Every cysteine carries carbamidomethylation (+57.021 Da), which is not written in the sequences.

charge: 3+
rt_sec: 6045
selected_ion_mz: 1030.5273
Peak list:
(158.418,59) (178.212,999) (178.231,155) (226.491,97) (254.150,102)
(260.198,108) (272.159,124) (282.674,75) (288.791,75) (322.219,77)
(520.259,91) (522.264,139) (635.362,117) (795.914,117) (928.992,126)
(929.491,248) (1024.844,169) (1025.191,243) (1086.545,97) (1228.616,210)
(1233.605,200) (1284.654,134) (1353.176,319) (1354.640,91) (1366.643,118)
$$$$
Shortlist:
  EAALHIFW[Trp->Kynurenin]NFPGIFGNQQQHYLDVIK - speculative, 35%
Explained peaks: 260.198 y2, 928.992 y16^2, 1284.654 y21^2, 1353.176 y22^2, 522.264 b5, 635.362 b6, 1086.545 b9, 1233.605 b10, 1024.844 parent-17^3, 929.491 y16^2 13C

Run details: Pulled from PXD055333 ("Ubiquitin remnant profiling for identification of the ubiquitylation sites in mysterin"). The sample was obtained from Homo sapiens. Sample details: strain: HEK293T; material: cells; genotype: mysterin RING finger mutant (H4014N) overexpression; extract: K-ε-GG ubiquitin remnant peptide enrichment. The proteins had been digested by trypsin. Fragmentation by HCD; spectra measured on Orbitrap Fusion Lumos.